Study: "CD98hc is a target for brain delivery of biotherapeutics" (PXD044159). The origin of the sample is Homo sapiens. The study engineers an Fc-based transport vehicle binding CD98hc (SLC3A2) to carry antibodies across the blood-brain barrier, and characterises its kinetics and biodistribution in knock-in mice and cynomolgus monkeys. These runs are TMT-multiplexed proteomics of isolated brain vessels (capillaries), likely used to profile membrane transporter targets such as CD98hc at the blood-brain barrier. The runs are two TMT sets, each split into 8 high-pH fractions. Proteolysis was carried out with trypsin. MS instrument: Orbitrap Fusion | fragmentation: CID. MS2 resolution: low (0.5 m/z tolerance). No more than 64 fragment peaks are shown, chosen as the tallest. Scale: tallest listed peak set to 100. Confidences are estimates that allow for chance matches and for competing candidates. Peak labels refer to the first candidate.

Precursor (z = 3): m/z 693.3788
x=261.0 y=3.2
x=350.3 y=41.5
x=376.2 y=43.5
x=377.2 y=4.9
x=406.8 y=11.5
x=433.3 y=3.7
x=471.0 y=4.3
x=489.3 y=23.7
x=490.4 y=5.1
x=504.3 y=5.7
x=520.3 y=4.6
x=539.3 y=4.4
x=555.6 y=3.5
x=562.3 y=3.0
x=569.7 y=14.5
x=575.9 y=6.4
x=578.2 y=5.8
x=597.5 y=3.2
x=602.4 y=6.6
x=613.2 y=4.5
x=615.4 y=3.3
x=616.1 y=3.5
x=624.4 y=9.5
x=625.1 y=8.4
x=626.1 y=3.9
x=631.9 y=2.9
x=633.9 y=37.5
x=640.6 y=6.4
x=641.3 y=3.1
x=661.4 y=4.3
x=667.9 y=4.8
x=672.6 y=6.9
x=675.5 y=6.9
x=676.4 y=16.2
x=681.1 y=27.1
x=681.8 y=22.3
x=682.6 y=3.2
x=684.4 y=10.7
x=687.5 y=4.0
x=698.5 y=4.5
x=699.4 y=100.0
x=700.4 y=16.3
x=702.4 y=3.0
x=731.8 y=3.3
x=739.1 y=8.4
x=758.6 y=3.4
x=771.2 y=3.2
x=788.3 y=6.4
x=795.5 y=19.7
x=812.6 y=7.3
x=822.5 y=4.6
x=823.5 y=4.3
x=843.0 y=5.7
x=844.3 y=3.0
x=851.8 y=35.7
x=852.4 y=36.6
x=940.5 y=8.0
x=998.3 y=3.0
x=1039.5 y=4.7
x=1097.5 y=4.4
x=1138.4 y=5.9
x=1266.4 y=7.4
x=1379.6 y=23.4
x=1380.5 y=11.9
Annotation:
376.2 → y1 +K[TMT6plex]
489.3 → y2 +L
602.4 → y3 +L
699.4 → y4 +P
350.3 → y4^2+
812.6 → y5 +L
406.8 → y5^2+
940.5 → y6 +Q
1138.4 → b12
569.7 → b12^2+
1266.4 → b13 +Q
633.9 → b13^2+
1379.6 → b14 +L
739.1 → b15^2+ +P
851.8 → b17^2+ +LL
681.1 → b14-H2O^2+
625.1 → b13-NH3^2+ or b13-H2O^2+
795.5 → b16^2+ or y5-NH3
377.2 → y1 isotope
490.4 → y2 isotope
700.4 → y4 isotope
1380.5 → b14 isotope
Proposed sequence: HGAGVAMDGQDVQLPLLK[TMT6plex] (high)
PTMs: a TMT 6/10/11-plex tag on K18; Formula: C88[13C]4H153N24[15N]O27S; Error: -2.3 ppm; Explained intensity: 65%; Protein match: von Willebrand factor (VWF, P04275); Protein's organism: Homo sapiens; Measured neutral mass: 2077.115 Da; Order taken from the database: H1-V12